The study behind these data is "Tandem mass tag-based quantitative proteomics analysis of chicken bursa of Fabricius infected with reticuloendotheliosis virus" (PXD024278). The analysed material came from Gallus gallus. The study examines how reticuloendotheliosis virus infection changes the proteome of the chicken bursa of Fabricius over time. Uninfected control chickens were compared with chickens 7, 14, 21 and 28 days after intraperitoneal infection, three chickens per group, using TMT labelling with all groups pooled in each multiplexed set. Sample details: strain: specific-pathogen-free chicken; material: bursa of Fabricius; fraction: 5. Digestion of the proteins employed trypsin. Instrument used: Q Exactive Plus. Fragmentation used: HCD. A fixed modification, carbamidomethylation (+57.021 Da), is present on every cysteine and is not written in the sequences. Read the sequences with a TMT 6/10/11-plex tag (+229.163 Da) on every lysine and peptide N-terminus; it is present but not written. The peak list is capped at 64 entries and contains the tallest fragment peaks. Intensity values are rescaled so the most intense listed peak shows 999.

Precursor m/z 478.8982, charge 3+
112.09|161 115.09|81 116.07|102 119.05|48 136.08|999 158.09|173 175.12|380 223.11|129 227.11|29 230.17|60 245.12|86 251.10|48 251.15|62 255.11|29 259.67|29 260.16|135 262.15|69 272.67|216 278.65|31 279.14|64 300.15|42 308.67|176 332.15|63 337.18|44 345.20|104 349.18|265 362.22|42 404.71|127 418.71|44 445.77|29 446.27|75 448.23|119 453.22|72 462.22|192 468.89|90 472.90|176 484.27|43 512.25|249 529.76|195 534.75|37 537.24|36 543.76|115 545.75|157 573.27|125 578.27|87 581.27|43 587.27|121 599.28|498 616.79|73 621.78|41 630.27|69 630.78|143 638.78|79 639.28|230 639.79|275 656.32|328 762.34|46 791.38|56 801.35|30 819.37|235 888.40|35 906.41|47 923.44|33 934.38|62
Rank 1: DRDGYSYSSR
Conf.: 99%
PTMs: only the fixed ones
Calculated monoisotopic mass: 1433.6738 Da
Precursor error: -0.7 ppm
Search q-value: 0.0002
Observed mass: 1433.673 Da
Order not fixed by the main ion series: none
Ions assigned:
112.09  imm. R-NH3
136.08  imm. Y
158.09  y1-NH3
175.12  y1
223.11  internal YS-CO
230.17  intact tag
245.12  y2-NH3
251.10  internal YS
251.15  b2(2+)
262.15  y2
300.15  b3-NH3(2+)
308.67  b3(2+)
332.15  y3-NH3
337.18  b4(2+)
345.20  b1
349.18  y3
418.71  b5(2+)
453.22  b6-H2O(2+)
462.22  b6(2+)
472.90  precursor-H2O(3+)
484.27  b2-NH3
512.25  y4
534.75  b7-H2O(2+)
537.24  y9-NH3(2+)
543.76  b7(2+)
545.75  y9(2+)
578.27  b8-H2O(2+)
581.27  y5-H2O
587.27  b8(2+)
599.28  y5
621.78  b9-H2O(2+)
656.32  b4-NH3
762.34  y6
801.35  y7-H2O
819.37  y7
906.41  b6-NH3
923.44  b6
934.38  y8